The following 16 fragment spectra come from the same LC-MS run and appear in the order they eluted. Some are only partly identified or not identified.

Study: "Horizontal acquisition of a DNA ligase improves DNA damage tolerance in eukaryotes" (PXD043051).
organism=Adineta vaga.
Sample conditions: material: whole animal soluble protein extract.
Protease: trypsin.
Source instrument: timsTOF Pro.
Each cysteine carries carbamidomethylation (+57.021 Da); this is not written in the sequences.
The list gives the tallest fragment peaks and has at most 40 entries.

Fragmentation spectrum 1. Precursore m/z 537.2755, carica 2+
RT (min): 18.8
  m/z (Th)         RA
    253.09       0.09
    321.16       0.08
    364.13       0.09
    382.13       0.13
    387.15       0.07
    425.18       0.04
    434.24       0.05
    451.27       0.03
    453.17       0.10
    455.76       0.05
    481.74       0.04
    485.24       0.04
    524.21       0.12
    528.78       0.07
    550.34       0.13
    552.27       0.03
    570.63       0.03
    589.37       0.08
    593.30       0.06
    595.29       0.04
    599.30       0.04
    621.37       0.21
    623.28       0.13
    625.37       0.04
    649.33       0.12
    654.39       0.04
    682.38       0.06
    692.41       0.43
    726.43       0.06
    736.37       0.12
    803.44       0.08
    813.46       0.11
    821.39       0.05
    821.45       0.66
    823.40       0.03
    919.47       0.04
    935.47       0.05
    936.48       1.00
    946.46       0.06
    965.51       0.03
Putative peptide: HDEQLYLR
Confidence in the match: 0.75
Not ruled out: none
Fragment ions: {"451.27": "y(3)", "692.41": "y(5)", "821.45": "y(6)", "936.48": "y(7)", "253.09": "b(2)", "382.13": "b(3)", "623.28": "b(5)", "434.24": "y(3)-NH3", "803.44": "y(6)-H2O", "364.13": "b(3)-H2O"}

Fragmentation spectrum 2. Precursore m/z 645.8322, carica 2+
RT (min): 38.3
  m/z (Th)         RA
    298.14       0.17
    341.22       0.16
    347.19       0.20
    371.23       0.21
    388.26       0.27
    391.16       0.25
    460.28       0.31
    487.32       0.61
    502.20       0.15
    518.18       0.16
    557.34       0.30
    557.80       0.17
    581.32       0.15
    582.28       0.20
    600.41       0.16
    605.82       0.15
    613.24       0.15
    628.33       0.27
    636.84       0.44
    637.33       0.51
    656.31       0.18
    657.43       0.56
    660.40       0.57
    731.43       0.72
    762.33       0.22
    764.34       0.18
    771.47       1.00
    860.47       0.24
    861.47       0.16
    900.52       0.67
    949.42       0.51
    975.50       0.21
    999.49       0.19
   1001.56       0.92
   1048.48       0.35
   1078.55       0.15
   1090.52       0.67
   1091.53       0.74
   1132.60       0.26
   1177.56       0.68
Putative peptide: ISDDEASIIAEK
Confidence in the match: 0.90
Not ruled out: none
Fragment ions: {"347.19": "y(3)", "460.28": "y(4)", "660.40": "y(6)", "731.43": "y(7)", "860.47": "y(8)", "975.50": "y(9)", "1090.52": "y(10)", "1177.56": "y(11)", "298.14": "b(3)-H2O", "613.24": "b(6)-H2O", "1091.53": "y(10) iso1"}

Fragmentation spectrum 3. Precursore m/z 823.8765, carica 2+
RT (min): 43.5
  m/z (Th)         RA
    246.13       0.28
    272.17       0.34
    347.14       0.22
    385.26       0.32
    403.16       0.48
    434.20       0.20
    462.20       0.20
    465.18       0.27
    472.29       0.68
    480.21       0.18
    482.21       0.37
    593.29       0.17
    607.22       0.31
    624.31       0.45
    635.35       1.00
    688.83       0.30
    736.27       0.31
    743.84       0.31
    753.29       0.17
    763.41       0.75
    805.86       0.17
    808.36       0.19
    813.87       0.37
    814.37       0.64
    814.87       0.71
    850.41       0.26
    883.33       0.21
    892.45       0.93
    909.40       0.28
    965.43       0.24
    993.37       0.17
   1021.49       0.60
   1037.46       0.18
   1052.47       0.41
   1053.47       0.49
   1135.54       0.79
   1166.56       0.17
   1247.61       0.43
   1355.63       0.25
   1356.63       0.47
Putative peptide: not identified
Seems to contain ions of: TGMGYNEEQYSLPR (2+), giving y(2) 272.17, b(4) 347.14, y(3) 385.26, y(4) 472.29, y(5) 635.35, b(7) 753.29, y(6) 763.41, y(7) 892.45, y(8) 1021.49, y(9) 1135.54, y(11) 1355.63

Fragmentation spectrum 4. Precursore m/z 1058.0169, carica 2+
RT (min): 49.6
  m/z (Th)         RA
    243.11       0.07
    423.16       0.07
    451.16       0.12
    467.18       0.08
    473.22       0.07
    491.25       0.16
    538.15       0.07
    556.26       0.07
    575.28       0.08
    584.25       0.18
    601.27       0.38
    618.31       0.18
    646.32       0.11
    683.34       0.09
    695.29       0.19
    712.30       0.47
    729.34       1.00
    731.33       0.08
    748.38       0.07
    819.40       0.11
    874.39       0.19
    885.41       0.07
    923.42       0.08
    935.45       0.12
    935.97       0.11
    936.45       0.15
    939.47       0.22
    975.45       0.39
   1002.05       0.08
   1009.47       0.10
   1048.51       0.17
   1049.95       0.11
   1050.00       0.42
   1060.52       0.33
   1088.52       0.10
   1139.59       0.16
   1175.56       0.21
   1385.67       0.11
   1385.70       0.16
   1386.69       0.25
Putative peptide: no reliable match

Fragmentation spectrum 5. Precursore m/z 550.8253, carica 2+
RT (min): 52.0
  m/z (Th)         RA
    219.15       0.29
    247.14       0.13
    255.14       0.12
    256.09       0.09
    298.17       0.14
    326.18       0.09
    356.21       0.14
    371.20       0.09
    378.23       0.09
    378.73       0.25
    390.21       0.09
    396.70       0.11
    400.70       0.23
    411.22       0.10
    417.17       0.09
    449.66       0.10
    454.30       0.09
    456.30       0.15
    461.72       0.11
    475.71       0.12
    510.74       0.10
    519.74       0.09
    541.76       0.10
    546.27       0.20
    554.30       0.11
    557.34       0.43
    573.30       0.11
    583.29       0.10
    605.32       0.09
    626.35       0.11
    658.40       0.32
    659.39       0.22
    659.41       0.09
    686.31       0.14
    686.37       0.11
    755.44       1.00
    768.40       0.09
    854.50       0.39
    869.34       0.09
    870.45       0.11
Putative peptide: FVVPTTIAPR
Confidence in the match: 0.90
Not ruled out: none
Fragment ions: {"456.30": "y(4)", "557.34": "y(5)", "658.40": "y(6)", "755.44": "y(7)", "378.23": "y(7)^2+", "854.50": "y(8)", "247.14": "b(2)", "255.14": "y(2)-NH3", "326.18": "y(3)-NH3", "219.15": "a(2)"}

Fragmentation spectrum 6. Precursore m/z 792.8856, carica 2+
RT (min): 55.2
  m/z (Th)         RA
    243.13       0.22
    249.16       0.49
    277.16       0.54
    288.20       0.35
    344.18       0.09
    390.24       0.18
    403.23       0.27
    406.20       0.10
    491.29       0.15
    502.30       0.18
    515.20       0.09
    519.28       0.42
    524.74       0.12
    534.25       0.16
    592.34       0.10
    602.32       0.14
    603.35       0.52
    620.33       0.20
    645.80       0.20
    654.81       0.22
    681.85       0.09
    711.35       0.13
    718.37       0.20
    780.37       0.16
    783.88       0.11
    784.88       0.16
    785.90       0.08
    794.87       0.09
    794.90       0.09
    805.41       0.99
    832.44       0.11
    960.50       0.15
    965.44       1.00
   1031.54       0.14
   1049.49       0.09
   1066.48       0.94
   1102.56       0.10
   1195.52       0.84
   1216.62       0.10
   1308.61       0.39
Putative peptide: not identified

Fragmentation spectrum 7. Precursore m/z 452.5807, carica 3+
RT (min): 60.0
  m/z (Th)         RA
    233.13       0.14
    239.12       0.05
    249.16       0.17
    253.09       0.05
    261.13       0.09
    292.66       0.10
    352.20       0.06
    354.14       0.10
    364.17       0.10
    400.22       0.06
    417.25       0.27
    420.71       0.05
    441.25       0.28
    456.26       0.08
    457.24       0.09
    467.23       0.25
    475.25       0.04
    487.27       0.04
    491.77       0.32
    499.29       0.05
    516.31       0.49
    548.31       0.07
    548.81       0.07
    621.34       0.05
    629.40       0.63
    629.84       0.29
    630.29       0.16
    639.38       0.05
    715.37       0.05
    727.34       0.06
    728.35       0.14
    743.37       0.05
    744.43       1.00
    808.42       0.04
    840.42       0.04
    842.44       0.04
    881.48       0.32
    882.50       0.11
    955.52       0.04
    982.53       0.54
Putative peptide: no peptide assigned

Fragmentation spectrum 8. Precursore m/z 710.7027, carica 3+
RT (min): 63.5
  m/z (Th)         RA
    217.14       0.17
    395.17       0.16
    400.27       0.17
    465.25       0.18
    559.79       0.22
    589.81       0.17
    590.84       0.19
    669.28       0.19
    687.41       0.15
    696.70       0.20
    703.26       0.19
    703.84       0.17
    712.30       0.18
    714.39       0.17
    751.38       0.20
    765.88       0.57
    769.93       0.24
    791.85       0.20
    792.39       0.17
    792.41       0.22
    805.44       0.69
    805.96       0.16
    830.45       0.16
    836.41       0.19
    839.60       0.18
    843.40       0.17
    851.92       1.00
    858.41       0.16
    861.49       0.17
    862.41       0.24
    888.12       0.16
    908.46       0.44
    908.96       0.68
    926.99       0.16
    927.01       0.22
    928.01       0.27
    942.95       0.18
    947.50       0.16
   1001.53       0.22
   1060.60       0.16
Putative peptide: no reliable match

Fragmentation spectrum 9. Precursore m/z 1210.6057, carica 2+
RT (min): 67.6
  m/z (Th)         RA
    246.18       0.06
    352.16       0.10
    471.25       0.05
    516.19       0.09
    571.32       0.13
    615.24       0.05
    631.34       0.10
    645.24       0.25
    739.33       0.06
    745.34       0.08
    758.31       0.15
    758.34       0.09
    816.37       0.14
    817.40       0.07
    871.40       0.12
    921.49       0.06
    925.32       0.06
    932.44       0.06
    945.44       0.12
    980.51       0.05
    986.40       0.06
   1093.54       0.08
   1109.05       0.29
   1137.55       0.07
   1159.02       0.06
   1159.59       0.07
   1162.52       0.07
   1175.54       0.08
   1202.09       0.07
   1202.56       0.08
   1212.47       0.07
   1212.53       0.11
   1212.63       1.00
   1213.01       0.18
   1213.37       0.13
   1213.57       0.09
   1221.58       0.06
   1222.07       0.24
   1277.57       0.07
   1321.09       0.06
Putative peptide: not identified

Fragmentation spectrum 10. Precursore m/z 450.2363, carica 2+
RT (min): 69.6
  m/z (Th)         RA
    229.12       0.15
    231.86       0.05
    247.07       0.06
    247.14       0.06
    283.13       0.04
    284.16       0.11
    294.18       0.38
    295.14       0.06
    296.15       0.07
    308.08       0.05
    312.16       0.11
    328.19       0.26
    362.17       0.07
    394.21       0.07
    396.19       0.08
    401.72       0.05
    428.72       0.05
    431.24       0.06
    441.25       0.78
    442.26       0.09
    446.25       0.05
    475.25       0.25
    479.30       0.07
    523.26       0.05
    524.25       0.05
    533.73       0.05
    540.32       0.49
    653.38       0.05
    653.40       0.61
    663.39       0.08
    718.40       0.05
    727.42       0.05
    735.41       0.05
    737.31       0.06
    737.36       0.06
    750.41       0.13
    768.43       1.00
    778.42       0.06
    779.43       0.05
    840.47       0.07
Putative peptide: MDLVFFK
Confidence in the match: 0.90
Not ruled out: none
Fragment ions: {"294.18": "y(2)", "441.25": "y(3)", "540.32": "y(4)", "653.40": "y(5)", "768.43": "y(6)", "247.07": "b(2)", "750.41": "y(6)-H2O", "229.12": "internal DL", "247.14": "internal VF", "295.14": "internal FF", "328.19": "internal DLV", "394.21": "internal VFF", "475.25": "internal DLVF"}

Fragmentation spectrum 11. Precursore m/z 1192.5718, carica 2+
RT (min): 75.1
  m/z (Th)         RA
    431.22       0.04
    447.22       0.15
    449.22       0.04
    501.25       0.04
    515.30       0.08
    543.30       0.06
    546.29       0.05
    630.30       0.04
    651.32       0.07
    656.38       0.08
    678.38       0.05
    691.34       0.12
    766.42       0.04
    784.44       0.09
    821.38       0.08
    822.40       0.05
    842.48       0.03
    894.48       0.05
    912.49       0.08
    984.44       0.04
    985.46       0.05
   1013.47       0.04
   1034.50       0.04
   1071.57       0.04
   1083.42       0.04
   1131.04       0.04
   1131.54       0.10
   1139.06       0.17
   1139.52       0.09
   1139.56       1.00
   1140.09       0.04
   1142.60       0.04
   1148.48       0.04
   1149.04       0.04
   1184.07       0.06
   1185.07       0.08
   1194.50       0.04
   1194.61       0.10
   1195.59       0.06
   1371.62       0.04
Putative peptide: not identified

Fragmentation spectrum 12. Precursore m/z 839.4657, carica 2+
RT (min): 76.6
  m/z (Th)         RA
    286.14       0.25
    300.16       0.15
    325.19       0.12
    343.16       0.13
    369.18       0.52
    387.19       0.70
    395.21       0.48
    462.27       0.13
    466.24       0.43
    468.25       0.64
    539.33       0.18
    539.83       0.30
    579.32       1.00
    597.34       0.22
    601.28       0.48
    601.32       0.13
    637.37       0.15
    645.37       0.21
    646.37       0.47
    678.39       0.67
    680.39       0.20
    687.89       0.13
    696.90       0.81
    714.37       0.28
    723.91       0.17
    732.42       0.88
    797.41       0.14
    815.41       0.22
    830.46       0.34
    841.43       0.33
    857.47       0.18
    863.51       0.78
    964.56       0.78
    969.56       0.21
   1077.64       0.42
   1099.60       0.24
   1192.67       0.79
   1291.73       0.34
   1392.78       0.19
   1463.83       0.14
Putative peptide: unknown

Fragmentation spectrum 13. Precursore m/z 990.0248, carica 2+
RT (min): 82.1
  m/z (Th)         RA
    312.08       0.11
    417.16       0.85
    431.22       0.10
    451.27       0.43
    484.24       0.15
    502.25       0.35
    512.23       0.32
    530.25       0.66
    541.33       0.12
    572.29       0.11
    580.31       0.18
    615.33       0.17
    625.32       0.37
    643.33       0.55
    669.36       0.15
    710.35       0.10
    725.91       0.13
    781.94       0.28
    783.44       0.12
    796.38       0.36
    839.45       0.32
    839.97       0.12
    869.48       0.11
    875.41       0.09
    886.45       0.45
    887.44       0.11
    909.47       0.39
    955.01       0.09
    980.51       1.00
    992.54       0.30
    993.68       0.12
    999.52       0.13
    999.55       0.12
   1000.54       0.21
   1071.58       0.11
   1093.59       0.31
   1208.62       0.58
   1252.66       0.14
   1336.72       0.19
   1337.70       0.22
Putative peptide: none found

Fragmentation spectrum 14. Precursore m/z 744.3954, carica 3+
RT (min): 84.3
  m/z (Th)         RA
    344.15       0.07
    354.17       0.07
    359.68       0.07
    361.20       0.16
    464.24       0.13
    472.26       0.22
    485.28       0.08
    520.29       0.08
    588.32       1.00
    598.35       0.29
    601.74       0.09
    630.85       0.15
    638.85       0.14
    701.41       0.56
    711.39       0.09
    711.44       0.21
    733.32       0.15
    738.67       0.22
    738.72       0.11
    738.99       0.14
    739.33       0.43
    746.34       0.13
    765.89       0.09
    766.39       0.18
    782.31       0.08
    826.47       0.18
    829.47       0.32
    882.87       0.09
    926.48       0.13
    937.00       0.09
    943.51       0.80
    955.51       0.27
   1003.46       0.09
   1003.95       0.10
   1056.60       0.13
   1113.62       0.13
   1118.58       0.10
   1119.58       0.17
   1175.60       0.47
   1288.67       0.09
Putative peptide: KLDELINEYGIRQINAWR
Confidence in the match: 0.35
Not ruled out: none
Fragment ions: {"361.20": "y(2)", "943.51": "y(7)", "472.26": "y(7)^2+", "1056.60": "y(8)", "1113.62": "y(9)", "638.85": "y(10)^2+", "826.47": "b(7)", "955.51": "b(8)", "1118.58": "b(9)", "1175.60": "b(10)", "1288.67": "b(11)", "926.48": "y(7)-NH3", "520.29": "y(8)-NH3^2+", "738.72": "precursor-NH3^3+"}

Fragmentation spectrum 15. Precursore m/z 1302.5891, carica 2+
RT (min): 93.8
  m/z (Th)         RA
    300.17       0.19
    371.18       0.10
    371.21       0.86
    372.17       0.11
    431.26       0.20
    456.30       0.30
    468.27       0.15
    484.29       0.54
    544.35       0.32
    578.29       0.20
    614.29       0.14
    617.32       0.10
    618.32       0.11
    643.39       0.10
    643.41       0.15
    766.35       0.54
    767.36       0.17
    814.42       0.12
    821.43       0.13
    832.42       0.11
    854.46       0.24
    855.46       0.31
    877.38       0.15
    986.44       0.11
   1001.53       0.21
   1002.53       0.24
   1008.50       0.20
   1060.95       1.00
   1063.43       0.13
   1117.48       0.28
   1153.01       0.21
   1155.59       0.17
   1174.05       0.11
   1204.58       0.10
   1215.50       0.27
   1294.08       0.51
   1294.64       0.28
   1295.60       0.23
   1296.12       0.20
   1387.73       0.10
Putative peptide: unassigned

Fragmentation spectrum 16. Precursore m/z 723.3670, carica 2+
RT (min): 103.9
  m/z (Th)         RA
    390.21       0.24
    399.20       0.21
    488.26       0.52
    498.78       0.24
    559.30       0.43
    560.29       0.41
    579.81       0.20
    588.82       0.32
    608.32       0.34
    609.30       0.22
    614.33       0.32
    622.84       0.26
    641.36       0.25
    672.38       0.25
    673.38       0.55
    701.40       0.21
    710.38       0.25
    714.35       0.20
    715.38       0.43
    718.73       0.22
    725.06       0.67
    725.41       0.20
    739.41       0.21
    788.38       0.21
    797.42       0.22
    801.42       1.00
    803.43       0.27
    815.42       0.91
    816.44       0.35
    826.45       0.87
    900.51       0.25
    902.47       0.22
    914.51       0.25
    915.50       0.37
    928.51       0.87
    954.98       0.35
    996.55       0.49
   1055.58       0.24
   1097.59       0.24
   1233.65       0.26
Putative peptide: unassigned